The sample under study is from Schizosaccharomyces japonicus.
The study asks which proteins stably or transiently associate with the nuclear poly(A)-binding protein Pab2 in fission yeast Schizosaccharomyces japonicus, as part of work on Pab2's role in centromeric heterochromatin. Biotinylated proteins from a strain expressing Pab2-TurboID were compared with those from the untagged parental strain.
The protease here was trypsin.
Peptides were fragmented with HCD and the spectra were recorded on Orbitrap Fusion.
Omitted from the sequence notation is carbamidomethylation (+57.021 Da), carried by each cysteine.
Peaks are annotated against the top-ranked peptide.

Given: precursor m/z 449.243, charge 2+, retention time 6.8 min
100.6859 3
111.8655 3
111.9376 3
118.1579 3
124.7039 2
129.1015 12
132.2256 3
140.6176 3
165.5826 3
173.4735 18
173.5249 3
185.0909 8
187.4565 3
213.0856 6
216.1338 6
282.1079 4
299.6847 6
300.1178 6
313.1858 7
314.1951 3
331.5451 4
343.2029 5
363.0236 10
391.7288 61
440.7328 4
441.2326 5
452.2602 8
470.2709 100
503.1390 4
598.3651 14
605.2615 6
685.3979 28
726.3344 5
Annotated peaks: {"y4": 470.27, "y5 +K": 598.37, "y5 2+": 299.68, "y6 +S": 685.40, "y6 2+": 343.20, "y7 2+ +P": 391.73, "b2 +DP": 213.09, "b3 +S": 300.12, "y4-H2O": 452.26, "b3-H2O": 282.11, "a2": 185.09, "p-NH3 2+": 440.73, "internal SK": 216.13, "internal PSK": 313.19}
Best candidate: DPSKPTPR (prob. 99%)
Explained intensity: 74%
Cleavages seen: 4 of 7
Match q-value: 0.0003
Protein: Serpine1 like protein (oga1, B6K6P6)
Protein's organism: Schizosaccharomyces japonicus
Neutral mass: 896.471 Da
Residues the ladder does not order: P5-R8